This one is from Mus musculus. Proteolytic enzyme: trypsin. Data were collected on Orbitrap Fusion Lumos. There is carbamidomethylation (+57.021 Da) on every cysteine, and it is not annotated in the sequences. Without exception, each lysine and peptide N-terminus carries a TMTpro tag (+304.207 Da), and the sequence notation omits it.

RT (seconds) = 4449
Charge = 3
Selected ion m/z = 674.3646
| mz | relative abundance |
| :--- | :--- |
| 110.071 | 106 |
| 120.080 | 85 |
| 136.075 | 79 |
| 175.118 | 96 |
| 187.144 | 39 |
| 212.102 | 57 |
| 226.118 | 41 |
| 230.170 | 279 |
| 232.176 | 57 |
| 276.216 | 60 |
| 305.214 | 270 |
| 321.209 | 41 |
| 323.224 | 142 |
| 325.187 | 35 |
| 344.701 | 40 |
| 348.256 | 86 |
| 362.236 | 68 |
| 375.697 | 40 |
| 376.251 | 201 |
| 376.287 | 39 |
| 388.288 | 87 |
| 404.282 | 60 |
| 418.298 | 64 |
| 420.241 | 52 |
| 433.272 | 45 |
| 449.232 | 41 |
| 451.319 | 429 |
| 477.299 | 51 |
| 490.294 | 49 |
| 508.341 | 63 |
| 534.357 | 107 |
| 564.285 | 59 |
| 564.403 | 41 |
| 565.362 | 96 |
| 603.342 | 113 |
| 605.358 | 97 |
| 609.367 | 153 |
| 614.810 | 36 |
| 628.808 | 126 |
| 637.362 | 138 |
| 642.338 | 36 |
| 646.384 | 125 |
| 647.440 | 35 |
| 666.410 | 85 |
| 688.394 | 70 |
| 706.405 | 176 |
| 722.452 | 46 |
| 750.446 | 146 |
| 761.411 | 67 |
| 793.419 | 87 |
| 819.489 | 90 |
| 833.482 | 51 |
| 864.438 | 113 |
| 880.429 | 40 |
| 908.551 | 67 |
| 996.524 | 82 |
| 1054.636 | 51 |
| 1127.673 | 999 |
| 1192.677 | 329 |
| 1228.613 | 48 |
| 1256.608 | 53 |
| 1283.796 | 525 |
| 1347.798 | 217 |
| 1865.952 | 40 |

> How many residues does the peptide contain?
Peptide length = 11 residues.

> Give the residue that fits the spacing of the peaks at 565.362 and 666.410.
Observed 101.048, residue mass 101.048, matched to threonine (T).

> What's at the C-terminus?
Lysine, symbol K.

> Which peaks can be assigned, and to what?
y(1) at 451.319, y(2) at 565.362, y(3) at 666.410, b(3) 2+ at 375.697, b(4) 2+ at 449.232, b(5) at 996.524, b(6) 2+ at 564.285, b(7) at 1256.608, b(7) 2+ at 628.808, b(4)-NH3 at 880.429, a(7) at 1228.613, imm. F at 120.080, intact tag at 305.214

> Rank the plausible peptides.
RCEFVMEVTNK
Estimated confidence: 0.99

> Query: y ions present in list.
y1, y2 and y3.

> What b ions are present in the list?
b3, b4, b5, b6 and b7.

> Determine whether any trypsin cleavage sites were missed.
It contains 1, located after R1.

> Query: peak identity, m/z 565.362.
The peak at m/z 565.362 is y(2): the last 2 residues (NK), charge 1+.